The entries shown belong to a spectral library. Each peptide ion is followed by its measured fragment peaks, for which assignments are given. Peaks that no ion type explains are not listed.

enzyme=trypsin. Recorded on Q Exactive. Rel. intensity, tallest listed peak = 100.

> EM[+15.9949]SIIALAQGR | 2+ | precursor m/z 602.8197
173.1282 ... 25 (internal-SI-28)
175.1188 ... 19 (y1)
183.1128 ... 3 (internal-SI-18)
185.1286 ... 3 (internal-IA)
201.1234 ... 28 (internal-SI)
213.0864 ... 17 (b2-64)
232.1397 ... 3 (y2)
259.0740 ... 30 (b2-18)
277.0847 ... 13 (b2)
346.1063 ... 50 (b3-18)
360.1980 ... 3 (y3)
431.2362 ... 42 (y4)
459.1897 ... 20 (b4-18)
544.3146 ... 25 (y5)
572.2761 ... 4 (b5-18)
615.3562 ... 87 (y6)
728.4407 ... 100 (y7)
841.5258 ... 13 (y8)
928.5587 ... 45 (y9)
Assignment confidence: 99%